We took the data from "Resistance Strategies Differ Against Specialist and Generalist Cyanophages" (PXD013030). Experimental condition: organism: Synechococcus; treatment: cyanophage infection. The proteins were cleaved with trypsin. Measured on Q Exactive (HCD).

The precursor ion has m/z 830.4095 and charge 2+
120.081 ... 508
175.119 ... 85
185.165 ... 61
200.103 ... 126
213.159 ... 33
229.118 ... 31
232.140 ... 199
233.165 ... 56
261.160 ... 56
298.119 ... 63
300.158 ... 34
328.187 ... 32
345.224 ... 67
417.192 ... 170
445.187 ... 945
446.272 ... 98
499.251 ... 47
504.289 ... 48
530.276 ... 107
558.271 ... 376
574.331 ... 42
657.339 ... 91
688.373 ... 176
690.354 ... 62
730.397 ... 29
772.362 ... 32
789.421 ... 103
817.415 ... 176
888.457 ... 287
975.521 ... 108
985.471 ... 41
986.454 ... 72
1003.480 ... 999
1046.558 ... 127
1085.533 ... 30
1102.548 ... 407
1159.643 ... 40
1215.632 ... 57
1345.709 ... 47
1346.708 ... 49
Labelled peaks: 175.119 = y1 +R, 232.140 = y2 +G, 345.224 = y3 +L, 446.272 = y4 +T, 574.331 = y5 +Q, 688.373 = y6 +N, 817.415 = y7 +E, 888.457 = y8 +A, 1003.480 = y9 +D, 1102.548 = y10 +V, 1215.632 = y11 +L, 298.119 = b2 +(pyro)-QW, 445.187 = b3 +F, 558.271 = b4 +L, 657.339 = b5 +V, 772.362 = b6 +D, 985.471 = y9-H2O, 986.454 = y9-NH3, 417.192 = a3, 530.276 = a4, 185.165 = int LV-CO, 213.159 = int LV, 233.165 = int FL-CO, 261.160 = int FL, 328.187 = int LVD, 120.081 = Imm-F
Assignment: (pyro)-QWFLVDAENQTLGR
Est. probability: 99%
Chemical formula: C75H110N20O23 | Calculated monoisotopic mass: 1658.8053 Da | Precursor mass error: -0.5 ppm | Bond coverage: 12 of 13